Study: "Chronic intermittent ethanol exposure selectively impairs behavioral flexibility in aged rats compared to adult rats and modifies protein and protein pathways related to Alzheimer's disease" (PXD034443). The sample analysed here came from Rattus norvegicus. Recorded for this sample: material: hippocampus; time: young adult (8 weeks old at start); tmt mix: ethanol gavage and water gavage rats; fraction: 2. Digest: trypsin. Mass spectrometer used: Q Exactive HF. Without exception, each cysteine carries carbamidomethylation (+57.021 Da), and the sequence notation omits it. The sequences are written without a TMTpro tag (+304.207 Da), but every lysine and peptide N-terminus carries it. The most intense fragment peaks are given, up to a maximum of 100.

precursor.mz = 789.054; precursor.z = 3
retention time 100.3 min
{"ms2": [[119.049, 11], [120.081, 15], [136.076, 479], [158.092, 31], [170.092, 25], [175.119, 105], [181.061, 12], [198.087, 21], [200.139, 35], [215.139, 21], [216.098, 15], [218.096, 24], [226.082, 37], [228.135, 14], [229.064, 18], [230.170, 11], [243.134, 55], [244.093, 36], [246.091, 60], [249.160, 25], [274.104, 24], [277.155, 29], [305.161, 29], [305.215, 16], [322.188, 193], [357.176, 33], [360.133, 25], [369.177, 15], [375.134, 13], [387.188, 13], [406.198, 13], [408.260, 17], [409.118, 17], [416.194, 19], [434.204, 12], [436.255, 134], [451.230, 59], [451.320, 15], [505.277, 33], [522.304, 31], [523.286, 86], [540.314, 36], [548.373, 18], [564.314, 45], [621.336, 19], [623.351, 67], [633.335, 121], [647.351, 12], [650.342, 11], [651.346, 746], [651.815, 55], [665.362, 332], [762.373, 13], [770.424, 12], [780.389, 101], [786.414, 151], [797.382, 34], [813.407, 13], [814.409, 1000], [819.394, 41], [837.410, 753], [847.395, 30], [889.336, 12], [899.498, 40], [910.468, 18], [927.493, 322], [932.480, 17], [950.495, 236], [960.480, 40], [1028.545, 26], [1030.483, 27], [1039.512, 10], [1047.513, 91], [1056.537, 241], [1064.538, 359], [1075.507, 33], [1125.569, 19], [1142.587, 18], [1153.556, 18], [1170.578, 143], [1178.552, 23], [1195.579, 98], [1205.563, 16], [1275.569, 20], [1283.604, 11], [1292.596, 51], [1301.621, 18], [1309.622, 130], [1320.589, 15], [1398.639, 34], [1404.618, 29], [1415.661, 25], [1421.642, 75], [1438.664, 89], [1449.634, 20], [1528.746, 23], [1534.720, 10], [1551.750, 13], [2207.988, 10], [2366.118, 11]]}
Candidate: MSQYLENMNIGDTIEFR
Match probability: 99%
Modifications: only the fixed ones; Monoisotopic mass: 2364.1415 Da; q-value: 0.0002; Source protein: NADH-cytochrome b5 reductase 3 (Cyb5r3, P20070); Position in protein: 127-143; Taxon: Rattus norvegicus; Stretches of unproven order: none
Explained peaks: b_4+ at 814.409; y_7+ at 837.410; b_3+ at 651.346; immonium Y at 136.076; y_9+ at 1064.538; y_5+ at 665.362; b_5+ at 927.493; b_6+ at 1056.537; y_8+ at 950.495; y_2+ at 322.188; a_4+ at 786.414; b_7+ at 1170.578; b_1+ at 436.255; y_11+ at 1309.622; b_3-H2O+ at 633.335; y_1+ at 175.119; y_6+ at 780.389; y_10+ at 1195.579; y_9-NH3+ at 1047.513; y_12+ at 1438.664; b_2+ at 523.286; y_12-NH3+ at 1421.642; a_3+ at 623.351; internal NM at 246.091; y_3+ at 451.230; internal LE at 243.134; y_11-NH3+ at 1292.596; y_4+ at 564.314; y_7-H2O+ at 819.394; a_5+ at 899.498; internal EN-H2O at 226.082; internal EN at 244.093; internal NI-CO at 200.139; b_9-NH3+ at 1398.639; b_4-NH3+ at 797.382; b_2-H2O+ at 505.277; internal LEN at 357.176; y_1-NH3+ at 158.092; y_2-NH3+ at 305.161; internal YL at 277.155; a_6+ at 1028.545; internal NMN at 360.133; internal YL-CO at 249.160; b_9+ at 1415.661; internal NM-CO at 218.096; internal GDT at 274.104; b_10+ at 1528.746; y_10-NH3+ at 1178.552; internal TI at 215.139; internal SQ-H2O at 198.087; internal MNIG at 416.194; a_7+ at 1142.587; b_7-NH3+ at 1153.556; b_5-NH3+ at 910.468; b_8+ at 1301.621; y_8-H2O+ at 932.480; a_1+ at 408.260; whole tag at 305.215; immonium F at 120.081; internal SQ at 216.098; internal NI at 228.135; y_13+ at 1551.750; internal YLE at 406.198; internal ENM at 375.134; y_6-H2O+ at 762.373; internal IGDT at 387.188; y_3-NH3+ at 434.204; y_5-H2O+ at 647.351; b_8-H2O+ at 1283.604; y_13-NH3+ at 1534.720; b_6-NH3+ at 1039.512